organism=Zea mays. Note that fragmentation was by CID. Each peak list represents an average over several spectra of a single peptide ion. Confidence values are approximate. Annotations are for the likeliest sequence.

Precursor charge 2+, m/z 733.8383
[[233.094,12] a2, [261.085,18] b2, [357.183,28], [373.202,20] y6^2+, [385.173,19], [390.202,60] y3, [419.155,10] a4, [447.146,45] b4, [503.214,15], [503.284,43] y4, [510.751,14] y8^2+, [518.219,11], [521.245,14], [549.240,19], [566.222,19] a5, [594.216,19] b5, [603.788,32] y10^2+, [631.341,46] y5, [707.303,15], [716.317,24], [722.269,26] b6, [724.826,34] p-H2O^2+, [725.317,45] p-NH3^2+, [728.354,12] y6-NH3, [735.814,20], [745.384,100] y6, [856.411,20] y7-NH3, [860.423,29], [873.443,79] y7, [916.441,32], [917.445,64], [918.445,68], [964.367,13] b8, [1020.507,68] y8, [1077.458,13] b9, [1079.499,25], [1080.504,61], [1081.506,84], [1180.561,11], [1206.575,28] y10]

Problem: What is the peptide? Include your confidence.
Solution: MEGEFQNQLSQR
How sure: 0.99